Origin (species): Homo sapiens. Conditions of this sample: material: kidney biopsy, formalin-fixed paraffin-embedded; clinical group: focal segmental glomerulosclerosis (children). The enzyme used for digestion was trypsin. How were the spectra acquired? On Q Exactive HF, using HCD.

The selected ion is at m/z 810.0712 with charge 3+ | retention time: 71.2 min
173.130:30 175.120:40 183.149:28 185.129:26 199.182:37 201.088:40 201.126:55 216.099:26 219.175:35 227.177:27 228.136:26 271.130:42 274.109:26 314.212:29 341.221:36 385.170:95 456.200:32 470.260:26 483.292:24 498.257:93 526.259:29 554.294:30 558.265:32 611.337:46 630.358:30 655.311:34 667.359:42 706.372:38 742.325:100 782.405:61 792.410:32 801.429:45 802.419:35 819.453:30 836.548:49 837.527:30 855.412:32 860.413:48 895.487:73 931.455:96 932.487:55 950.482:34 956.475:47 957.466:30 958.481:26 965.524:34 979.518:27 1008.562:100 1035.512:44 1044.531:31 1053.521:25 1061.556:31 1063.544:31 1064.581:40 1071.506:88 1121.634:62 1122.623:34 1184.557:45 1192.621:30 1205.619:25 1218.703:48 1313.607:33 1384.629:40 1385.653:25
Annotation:
185.13	b2
341.22	b3
483.29	b5
526.26	y4
630.36	b6
742.33	y6
855.41	y7
860.41	b8
931.46	b9
956.48	y8
1044.53	b10
1184.56	y10
1313.61	y11
1384.63	y12
Putative IDs:
1. LAK(+27.99)AAFDDAIAELDTLSEESYK - favoured, 70%
2. (+27.99)-LAKAAFDDAIAELDTLSEESYK - outside chance, 15%
Protein match: 14-3-3 protein epsilon (YWHAE, P62258); Protein positions: 194-215; Precursor neutral mass: 2427.192 Da